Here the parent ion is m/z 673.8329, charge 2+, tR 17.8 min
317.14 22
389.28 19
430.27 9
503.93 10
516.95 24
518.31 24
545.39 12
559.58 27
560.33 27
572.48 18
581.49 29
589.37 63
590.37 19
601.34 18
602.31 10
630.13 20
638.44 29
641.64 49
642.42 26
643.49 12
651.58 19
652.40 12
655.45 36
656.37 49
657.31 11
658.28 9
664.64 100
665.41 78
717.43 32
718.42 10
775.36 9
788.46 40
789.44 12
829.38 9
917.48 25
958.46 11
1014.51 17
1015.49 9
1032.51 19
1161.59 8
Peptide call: ANEDEAKAETIR
P(correct): 99%
Chemical formula: C54H91N17O23 | Monoisotopic mass: 1345.6474 Da | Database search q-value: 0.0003 | Observed mass: 1345.651 Da | Stretches of unproven order: T10-R12
Peak annotations: y3+ (389.28), y4+ (518.31), y5+ (589.37), y6+ (717.43), y7+ (788.46), y8+ (917.48), y9+ (1032.51), y9++ (516.95), y10+ (1161.59), y10++ (581.49), y11++ (638.44), b4+ (430.27), b6+ (630.13), b8+ (829.38), b9+ (958.46), y9-H2O+ (1014.51), p-H2O++ (664.64), y5+ 13C (590.37), y6+ 13C (718.42), y7+ 13C (789.44)

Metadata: Sample details: run type: standard; material: synthetic tryptic peptide pool. Mass spectrometer: Orbitrap Fusion ETD. Fragmentation method: CID. MS2 resolution: low (0.5 m/z tolerance). Source: synthetic peptides.